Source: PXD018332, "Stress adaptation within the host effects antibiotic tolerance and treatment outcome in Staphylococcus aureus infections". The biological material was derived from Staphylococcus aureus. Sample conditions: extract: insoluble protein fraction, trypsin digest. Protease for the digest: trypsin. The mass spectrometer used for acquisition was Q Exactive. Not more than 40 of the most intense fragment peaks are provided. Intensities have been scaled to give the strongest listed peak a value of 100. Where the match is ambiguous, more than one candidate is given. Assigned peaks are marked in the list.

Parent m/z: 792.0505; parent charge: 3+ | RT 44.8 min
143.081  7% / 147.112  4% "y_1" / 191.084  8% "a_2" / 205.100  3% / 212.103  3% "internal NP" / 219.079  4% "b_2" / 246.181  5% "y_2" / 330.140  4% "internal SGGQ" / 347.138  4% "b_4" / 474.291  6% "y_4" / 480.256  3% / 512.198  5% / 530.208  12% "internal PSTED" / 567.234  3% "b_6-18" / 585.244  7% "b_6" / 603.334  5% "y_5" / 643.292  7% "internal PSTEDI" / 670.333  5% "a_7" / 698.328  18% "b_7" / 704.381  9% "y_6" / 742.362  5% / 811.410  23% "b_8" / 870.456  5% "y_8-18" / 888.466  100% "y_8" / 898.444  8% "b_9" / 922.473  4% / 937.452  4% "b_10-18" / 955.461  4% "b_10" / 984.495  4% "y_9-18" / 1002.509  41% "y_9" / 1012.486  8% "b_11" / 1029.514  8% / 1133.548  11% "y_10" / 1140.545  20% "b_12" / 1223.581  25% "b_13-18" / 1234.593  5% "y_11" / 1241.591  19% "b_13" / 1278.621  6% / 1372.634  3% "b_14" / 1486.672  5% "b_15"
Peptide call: SMGATHIISGGQTMNPSTEDIVK, firm, 99%
Formula: C98H164N28O36S2
Theoretical neutral mass: 2373.1304 Da
Intensity explained: 90%
Backbone bonds with an ion: 17 of 22
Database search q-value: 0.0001
Residues whose order the peaks leave open: S1-M2, G3-A4, T5-H6, P16-S17, D20-I21